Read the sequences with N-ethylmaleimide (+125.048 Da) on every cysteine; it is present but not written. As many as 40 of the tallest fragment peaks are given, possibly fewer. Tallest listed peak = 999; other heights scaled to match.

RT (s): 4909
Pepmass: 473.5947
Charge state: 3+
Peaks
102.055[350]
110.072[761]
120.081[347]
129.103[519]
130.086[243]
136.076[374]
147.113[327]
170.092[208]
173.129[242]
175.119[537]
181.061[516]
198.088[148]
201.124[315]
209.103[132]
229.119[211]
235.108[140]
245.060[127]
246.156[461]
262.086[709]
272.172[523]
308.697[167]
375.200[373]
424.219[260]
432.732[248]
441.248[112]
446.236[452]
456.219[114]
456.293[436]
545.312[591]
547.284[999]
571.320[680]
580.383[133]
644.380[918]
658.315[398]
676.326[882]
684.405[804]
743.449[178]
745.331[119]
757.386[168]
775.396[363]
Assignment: M(ox)KVGIVVETAEAR, confident, 99%
PTMs: oxidation on M1
Theoretical neutral mass: 1417.7599 Da
Mass error: +1.7 ppm
Source protein: Glutamate synthase [NADH] (Glts, M9NFH8)
Position in protein: 734-746
Protein's organism: Drosophila melanogaster
Stretches of unproven order: M1-I5, A10-E11
Interpreted peaks: 175.12 is y1, 246.16 is y2, 446.24 is y4, 547.28 is y5, 676.33 is y6, 775.40 is y7, 545.31 is b5, 644.38 is b6, 743.45 is b7, 658.32 is y6-H2O, 757.39 is y7-H2O, 580.38 is b6-CH4SO, 201.12 is VE-CO internal, 229.12 is VE internal, 102.06 is immonium E

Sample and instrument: The sample material stems from Drosophila melanogaster. The sample: strain: S2R+; material: cells; genotype: control knockdown (lacZ dsRNA). The peptides result from digestion with trypsin. Run on Q Exactive Plus, fragmented with HCD.